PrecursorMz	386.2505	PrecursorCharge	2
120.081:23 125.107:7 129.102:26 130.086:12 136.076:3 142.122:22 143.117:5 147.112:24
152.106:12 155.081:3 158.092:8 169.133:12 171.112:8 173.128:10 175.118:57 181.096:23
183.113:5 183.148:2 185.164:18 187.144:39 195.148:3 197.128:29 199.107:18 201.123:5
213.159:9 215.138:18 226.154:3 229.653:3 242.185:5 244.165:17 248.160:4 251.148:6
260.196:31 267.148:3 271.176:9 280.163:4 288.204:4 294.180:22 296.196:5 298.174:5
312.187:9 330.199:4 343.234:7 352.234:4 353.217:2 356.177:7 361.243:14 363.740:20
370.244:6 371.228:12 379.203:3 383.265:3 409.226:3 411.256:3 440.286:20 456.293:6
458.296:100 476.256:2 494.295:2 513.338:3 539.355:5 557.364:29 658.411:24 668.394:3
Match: LTVPTLK [99%]
Mods: none
Chemical formula: C36H66N8O10
Monoisotopic mass: 770.4902 Da
Bond coverage: 6 of 6
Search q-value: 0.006
Taxon: Mus musculus
Neutral mass: 770.486 Da
Stretches of unproven order: none
Peak annotations:
129.102  y1-H2O
130.086  y1-NH3
147.112  y1
171.112  int. PT-CO
173.128  int. TV-CO
181.096  int. PT-H2O
183.113  int. TV-H2O
187.144  a2
197.128  b2-H2O
199.107  int. PT
201.123  int. TV
215.138  b2
229.653  y4 2+
242.185  y2-H2O
260.196  y2
280.163  int. TVP-H2O
296.196  b3-H2O
298.174  int. TVP
343.234  y3-H2O
361.243  y3
383.265  a4
411.256  b4
440.286  y4-H2O
458.296  y4
494.295  b5-H2O
539.355  y5-H2O
557.364  y5
658.411  y6

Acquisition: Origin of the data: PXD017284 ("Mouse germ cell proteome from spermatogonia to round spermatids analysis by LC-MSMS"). Derived from Mus musculus. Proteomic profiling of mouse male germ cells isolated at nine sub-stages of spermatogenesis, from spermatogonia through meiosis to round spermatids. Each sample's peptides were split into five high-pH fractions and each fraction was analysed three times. The sample: material: male germ cells; fraction: fraction 5. Cleavage enzyme: trypsin. Measured on Q Exactive HF (HCD).